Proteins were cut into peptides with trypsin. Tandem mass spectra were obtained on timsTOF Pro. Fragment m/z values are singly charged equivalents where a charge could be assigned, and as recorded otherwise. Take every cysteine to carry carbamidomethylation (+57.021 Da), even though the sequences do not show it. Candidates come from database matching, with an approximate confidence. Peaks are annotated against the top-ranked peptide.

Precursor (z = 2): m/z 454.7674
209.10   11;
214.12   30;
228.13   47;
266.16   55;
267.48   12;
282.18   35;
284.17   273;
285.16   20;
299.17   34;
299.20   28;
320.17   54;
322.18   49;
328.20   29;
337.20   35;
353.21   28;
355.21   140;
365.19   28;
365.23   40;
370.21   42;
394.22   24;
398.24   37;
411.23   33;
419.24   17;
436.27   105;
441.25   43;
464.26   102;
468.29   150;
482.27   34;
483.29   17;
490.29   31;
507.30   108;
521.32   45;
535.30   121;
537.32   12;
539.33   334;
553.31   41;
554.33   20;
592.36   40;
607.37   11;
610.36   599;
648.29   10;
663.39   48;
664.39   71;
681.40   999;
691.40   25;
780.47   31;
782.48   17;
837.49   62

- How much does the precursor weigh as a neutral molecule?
  Subtract 1.00728 from the m/z and multiply the result by 2: 907.520 Da.

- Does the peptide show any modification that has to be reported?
  No, none.

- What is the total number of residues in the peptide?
  Peptide length = 10 residues.

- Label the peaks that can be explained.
  m/z 209.10: int(AH)
m/z 228.13: b3
m/z 266.16: y2-H2O
m/z 284.17: y2
m/z 299.17: b4
m/z 322.18: int(LAH)
m/z 337.20: y3-H2O
m/z 355.21: y3
m/z 370.21: b5
m/z 441.25: b6
m/z 468.29: y4
m/z 539.33: y5
m/z 554.33: b7
m/z 610.36: y6
m/z 664.39: y7-NH3
m/z 681.40: y7
m/z 780.47: y8
m/z 837.49: y9

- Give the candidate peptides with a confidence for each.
  AGVAAALAHK (secure)

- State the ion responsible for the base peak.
  m/z 681.40 corresponds to y7, i.e. the last 7 residues (AAALAHK), charge 1+.

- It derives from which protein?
  Beta-globin (Hbb-bs, A8DUK4), residues 136 to 145 (not unique: other genes encoding it, 1).

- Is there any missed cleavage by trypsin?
  No missed cleavages.